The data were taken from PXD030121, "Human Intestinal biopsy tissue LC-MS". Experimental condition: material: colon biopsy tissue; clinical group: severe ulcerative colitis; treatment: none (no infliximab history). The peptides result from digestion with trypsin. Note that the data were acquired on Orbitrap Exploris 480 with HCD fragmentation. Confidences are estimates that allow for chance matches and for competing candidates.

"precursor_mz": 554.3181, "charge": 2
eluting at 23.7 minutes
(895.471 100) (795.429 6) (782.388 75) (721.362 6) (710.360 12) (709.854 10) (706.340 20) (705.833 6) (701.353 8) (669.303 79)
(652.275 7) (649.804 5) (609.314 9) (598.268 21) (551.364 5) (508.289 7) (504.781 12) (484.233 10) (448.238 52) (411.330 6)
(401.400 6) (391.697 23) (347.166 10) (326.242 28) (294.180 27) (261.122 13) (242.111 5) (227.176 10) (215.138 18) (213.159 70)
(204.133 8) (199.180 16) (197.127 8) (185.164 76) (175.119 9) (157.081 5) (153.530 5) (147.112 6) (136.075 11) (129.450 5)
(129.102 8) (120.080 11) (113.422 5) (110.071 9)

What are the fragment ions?
110.071 (H immonium), 175.119 (y(1)), 185.164 (a(2)), 199.180 (int. II-28), 213.159 (b(2)), 227.176 (int. II), 326.242 (b(3)), 347.166 (y(3)), 391.697 (y(7)^2), 448.238 (y(8)^2), 504.781 (y(9)^2), 598.268 (y(5)), 652.275 (y(6)-17), 669.303 (y(6)), 782.388 (y(7)), 895.471 (y(8))

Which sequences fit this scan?
VIIIANHGDR
P(correct): 99%

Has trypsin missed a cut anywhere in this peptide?
No site was missed.

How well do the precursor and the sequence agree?
The m/z should be 554.3171 in theory, so the error is +1.8 ppm.

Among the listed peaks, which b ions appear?
b2 and b3.